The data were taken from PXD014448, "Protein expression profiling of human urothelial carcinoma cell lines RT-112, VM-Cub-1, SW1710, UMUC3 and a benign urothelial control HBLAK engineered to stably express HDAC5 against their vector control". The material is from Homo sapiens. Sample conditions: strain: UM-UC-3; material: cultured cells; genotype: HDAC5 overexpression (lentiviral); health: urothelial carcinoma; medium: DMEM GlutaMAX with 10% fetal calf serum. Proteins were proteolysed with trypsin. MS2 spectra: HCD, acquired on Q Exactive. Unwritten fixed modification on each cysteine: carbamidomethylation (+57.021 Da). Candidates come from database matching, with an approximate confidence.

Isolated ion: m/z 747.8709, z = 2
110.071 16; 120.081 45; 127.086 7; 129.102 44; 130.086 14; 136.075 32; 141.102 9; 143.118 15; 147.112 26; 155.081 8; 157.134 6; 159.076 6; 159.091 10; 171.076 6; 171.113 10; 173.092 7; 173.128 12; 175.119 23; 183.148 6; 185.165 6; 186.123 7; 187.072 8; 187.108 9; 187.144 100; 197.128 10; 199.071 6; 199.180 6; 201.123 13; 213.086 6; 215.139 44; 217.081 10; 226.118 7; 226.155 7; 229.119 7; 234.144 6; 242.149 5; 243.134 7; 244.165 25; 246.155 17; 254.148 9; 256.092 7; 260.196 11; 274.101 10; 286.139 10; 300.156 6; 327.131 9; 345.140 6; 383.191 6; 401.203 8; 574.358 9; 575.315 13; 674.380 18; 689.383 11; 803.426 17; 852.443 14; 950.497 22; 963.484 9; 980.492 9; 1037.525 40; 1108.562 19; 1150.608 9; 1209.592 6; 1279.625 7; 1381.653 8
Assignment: IGDTASFEVSLEAR
Match confidence: probable, 90%
Protein match: Integrin beta-5 (ITGB5, P18084)
Taxon: Homo sapiens
Order not fixed by the main ion series: S10-E12
Marked peaks: 120.081 -> imm(F); 143.118 -> a2; 171.113 -> b2; 175.119 -> y1; 246.155 -> y2; 256.092 -> int. GDT-H2O; 274.101 -> int. GDT; 286.139 -> b3; 345.140 -> int. GDTA; 575.315 -> y5; 674.380 -> y6; 803.426 -> y7; 950.497 -> y8; 1037.525 -> y9; 1108.562 -> y10; 1381.653 -> y13
Likely co-fragmented peptide: TLEGIQYDNSILK (2+, m/z 747.40): 147.112 -> y1; 215.139 -> b2; 260.196 -> y2; 401.203 -> b4; 574.358 -> y5; 689.383 -> y6; 852.443 -> y7; 1150.608 -> y10